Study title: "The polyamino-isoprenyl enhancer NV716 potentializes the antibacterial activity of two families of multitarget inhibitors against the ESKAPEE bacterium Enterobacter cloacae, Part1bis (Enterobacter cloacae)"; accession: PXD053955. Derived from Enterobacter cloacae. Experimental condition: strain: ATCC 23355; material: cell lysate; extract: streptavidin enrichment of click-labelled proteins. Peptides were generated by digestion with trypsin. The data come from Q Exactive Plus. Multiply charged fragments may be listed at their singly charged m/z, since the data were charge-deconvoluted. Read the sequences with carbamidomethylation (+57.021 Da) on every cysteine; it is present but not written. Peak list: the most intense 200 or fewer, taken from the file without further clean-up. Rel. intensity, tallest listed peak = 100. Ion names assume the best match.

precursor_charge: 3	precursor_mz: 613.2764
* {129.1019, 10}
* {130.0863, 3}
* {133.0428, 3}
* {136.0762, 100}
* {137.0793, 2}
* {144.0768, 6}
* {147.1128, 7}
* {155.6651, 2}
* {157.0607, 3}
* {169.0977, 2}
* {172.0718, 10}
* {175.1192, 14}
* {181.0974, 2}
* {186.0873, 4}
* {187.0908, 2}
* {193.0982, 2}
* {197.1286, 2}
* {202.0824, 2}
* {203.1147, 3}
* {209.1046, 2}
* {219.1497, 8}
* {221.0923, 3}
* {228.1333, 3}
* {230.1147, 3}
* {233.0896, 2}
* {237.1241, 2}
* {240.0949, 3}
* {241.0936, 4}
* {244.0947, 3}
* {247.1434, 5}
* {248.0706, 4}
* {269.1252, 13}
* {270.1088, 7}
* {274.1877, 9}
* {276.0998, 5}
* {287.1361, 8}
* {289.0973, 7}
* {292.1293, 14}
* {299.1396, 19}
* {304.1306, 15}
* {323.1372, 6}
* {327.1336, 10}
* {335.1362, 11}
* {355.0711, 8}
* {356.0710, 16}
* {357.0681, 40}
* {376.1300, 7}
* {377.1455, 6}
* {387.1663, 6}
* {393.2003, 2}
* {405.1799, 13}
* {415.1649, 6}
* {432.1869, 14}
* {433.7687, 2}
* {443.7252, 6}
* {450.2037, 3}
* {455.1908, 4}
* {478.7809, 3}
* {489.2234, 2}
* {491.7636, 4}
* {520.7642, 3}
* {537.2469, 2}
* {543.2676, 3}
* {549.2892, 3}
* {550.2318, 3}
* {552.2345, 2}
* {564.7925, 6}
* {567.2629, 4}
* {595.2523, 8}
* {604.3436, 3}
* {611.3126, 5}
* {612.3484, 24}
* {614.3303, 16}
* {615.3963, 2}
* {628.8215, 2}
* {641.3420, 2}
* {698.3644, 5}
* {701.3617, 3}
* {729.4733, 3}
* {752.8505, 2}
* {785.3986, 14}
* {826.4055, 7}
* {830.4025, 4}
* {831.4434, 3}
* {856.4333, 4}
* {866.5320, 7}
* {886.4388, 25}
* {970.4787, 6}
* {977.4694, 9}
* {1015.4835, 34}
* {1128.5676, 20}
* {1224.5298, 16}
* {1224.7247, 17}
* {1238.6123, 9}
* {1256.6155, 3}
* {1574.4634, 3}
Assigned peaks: y(1) 175.1192, y(2) 274.1877, y(5) 641.3420, y(6) 698.3644, y(7) 785.3986, y(7)++ 393.2003, y(8) 886.4388, y(8)++ 443.7252, y(9) 1015.4835, y(10) 1128.5676, y(10)++ 564.7925, y(11) 1256.6155, y(11)++ 628.8215, b(2) 172.0718, b(3) 335.1362, y(11)-H2O 1238.6123, a(2) 144.0768, int(SCQ) 376.1300, imm. C(cam) 133.0428, imm. Y 136.0762, imm. Y isotope 137.0793
Shortlist: {"NGYSCQIETSGTHEVR": 0.99}
Mods: only the fixed ones | Theoretical neutral mass: 1836.8061 Da | Intensity explained: 38% | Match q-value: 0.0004